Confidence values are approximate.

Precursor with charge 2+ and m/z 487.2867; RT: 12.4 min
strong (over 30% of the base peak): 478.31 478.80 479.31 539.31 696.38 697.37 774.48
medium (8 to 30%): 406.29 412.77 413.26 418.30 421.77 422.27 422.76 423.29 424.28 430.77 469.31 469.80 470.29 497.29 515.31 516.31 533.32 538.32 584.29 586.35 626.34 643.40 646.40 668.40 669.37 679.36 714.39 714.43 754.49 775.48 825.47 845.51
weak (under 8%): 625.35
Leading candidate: QAKLDSAKL, high
PTMs: none
Monoisotopic mass: 972.5604 Da
Intensity explained: 49%
Backbone bonds with an ion: 7 of 8
Protein's organism: Homo sapiens
Observed mass: 972.559 Da
Labelled peaks: 418.30 [y4] | 533.32 [y5 +D] | 646.40 [y6 +L] | 774.48 [y7 +K] | 845.51 [y8 +A] | 643.40 [b6] | 714.39 [b7 +A] | 515.31 [y5-H2O] | 538.32 [b5-H2O] | 539.31 [b5-NH3] | 625.35 [b6-H2O] | 626.34 [b6-NH3] | 696.38 [b7-H2O] | 825.47 [b8-NH3] | 423.29 [b4-H2O or y8++] | 478.31 [precursor-H2O++] | 775.48 [y7 M+1]

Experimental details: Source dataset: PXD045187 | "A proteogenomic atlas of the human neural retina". Taxon: Homo sapiens. Sample details: material: neural retina; clinical group: healthy (no visual impairment). The digestion used chymotrypsin. Measurements were performed with timsTOF Pro 2 as the instrument. Fragments were measured at unit resolution, so match them within 0.5 m/z.